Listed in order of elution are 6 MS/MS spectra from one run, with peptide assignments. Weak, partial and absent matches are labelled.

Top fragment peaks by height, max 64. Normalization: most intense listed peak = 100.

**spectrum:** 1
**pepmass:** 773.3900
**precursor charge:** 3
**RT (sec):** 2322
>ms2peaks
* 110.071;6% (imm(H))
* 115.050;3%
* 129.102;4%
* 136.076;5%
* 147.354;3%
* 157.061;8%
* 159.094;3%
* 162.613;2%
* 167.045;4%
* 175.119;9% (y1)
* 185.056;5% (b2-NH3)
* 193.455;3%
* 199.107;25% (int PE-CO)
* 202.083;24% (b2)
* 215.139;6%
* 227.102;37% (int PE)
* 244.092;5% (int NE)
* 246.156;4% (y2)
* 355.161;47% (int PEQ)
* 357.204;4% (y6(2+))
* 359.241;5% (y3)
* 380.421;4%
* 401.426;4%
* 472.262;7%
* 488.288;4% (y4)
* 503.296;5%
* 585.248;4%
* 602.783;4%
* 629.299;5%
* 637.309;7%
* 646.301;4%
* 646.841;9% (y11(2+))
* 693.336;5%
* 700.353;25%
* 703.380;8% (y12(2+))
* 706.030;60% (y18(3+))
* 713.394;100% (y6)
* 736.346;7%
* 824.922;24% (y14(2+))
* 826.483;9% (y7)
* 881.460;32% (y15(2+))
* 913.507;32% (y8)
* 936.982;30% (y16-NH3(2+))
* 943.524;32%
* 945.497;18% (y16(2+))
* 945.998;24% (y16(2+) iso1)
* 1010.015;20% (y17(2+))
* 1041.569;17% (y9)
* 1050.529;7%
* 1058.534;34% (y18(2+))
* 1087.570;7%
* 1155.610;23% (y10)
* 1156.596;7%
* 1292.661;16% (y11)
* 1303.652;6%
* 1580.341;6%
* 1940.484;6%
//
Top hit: SNPEQINEIHNQSLPQEIAR picked at isotope +1 (fairly high, 90%)
Intensity explained: 77%

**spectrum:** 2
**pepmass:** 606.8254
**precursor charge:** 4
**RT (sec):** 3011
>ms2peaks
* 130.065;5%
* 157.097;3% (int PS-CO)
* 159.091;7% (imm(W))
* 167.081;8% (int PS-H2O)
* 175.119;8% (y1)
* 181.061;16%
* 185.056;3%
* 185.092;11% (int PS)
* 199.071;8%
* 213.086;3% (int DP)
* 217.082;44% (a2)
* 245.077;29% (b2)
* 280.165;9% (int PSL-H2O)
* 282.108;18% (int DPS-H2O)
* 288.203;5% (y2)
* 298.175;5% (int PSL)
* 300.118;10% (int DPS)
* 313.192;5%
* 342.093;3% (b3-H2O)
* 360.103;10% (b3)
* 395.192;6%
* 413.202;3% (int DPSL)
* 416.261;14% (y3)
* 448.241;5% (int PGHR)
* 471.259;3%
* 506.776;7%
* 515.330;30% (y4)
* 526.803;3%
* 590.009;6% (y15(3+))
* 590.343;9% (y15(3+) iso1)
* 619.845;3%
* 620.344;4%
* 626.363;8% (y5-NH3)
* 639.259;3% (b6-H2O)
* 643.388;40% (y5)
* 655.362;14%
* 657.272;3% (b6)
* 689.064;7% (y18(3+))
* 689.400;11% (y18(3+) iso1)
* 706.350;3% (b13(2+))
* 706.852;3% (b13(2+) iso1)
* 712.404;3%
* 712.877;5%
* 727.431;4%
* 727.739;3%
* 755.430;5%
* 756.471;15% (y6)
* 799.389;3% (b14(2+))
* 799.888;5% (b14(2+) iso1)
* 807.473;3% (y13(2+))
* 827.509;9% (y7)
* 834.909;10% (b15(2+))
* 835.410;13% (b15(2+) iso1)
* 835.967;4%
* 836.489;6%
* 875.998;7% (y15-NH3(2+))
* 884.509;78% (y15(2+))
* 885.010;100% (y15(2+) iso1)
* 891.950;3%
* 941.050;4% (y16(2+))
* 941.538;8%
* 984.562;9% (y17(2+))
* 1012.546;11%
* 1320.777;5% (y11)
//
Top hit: DEDPSLPGHRPPIWAIQVQLR (high, 99%)
Precursor mass error: +0.6 ppm
Intensity explained: 82%

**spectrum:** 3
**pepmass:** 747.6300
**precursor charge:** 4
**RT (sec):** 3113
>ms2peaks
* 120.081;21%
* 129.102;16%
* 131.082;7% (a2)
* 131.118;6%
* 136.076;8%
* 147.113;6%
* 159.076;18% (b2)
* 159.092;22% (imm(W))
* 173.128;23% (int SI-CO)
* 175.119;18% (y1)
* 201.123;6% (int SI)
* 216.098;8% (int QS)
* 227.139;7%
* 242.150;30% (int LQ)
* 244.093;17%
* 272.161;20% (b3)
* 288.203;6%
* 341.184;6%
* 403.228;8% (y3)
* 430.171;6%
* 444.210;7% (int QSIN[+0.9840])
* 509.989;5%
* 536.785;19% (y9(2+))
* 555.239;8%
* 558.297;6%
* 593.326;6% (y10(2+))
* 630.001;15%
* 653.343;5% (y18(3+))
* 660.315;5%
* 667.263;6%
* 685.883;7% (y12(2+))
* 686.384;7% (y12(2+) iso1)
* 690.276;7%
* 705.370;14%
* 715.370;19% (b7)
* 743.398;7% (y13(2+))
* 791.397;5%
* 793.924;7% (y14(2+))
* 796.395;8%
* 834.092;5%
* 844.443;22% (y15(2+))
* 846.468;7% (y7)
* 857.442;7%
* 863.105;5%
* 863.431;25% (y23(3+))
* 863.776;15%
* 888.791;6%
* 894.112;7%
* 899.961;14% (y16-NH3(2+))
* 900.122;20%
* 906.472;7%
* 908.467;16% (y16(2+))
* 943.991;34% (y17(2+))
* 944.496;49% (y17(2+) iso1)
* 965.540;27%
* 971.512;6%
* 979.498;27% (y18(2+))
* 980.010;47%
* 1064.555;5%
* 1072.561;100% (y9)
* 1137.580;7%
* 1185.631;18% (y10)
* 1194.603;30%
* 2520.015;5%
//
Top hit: SALQSIN[+0.9840]EWAAQTTDGKLPEVTKDVER (medium, 75%); else SALQ[+0.9840]SINEWAAQTTDGKLPEVTKDVER (very low, 15%); else SALQSINEWAAQ[+0.9840]TTDGKLPEVTKDVER (very low, 5%)

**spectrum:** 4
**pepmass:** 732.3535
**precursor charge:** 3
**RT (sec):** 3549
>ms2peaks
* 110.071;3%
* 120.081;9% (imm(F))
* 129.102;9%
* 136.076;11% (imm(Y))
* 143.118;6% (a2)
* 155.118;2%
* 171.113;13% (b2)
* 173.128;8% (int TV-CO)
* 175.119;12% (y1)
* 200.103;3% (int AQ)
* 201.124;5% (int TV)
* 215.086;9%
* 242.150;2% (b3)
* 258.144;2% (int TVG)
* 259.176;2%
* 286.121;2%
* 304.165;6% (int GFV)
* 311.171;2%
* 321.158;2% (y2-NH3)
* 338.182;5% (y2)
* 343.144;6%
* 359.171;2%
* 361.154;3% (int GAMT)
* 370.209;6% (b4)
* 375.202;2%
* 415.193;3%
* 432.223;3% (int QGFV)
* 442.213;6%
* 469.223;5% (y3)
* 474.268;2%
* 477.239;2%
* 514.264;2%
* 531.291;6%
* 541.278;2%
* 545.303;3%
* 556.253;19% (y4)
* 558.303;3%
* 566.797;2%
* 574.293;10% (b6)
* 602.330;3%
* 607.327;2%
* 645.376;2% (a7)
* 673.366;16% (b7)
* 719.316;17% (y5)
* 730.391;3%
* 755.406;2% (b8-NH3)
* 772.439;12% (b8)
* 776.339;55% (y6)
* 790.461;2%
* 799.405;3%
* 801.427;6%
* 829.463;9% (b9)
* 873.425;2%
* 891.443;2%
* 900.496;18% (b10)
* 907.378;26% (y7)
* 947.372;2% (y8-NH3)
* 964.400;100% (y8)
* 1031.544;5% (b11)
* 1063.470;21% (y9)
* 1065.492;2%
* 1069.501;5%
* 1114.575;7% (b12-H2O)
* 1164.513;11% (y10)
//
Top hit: VAAQGFVVGAMTVGMGYSMYR (high, 99%)
Precursor mass error: +0.6 ppm
Intensity explained: 81%

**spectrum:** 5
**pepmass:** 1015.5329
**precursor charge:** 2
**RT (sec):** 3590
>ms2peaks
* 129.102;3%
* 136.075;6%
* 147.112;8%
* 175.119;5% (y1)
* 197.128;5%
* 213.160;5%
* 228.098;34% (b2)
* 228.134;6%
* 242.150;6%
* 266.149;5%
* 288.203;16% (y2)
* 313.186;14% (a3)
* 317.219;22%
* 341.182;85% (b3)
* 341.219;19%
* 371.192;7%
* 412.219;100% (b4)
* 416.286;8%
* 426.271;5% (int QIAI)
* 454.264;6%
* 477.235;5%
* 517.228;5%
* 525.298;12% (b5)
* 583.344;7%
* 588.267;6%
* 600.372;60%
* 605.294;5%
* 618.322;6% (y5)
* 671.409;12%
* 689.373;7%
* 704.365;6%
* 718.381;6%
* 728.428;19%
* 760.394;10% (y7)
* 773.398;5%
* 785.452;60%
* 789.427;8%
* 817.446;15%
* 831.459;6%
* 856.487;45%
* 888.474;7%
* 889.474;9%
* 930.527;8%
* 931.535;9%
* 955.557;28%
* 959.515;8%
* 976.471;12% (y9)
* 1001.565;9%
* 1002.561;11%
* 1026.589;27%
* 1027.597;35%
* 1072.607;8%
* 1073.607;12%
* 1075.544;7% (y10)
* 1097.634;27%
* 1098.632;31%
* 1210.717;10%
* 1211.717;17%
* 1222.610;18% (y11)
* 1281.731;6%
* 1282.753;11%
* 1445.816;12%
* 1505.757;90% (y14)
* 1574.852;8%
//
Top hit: [+42.0106]-GQIAIPSVFVSEAASQDLR (high, 99%)
Precursor mass error: +1.6 ppm
Intensity explained: 38%

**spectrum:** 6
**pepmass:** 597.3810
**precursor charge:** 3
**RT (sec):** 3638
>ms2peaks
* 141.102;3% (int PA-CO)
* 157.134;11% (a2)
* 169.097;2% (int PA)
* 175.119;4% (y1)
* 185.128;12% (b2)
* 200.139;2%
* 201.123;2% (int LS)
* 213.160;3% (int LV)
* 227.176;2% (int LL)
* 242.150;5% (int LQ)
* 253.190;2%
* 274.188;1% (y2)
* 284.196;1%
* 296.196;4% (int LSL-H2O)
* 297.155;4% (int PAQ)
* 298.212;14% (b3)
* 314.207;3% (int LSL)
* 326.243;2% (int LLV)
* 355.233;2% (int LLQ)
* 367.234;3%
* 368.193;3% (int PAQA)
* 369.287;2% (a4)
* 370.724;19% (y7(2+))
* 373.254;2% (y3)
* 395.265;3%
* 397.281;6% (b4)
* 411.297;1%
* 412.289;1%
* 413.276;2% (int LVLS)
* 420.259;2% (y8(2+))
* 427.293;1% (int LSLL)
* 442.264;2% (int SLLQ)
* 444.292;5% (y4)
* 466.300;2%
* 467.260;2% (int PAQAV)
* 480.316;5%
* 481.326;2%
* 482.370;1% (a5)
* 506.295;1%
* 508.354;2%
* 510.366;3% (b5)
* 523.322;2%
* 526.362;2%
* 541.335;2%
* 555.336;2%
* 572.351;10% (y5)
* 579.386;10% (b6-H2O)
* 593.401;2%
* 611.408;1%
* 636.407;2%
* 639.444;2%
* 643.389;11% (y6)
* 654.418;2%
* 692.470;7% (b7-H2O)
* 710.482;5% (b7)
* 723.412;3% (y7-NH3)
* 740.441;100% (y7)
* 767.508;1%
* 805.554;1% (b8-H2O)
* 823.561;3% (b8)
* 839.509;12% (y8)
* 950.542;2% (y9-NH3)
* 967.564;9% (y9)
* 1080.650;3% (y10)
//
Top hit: ALLVLSLLQVPAQAVVR (high, 99%)
Precursor mass error: +1.2 ppm
Intensity explained: 87%

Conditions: The sample was sourced from Homo sapiens. The protein sample was treated with trypsin for digestion. Fragmentation: HCD.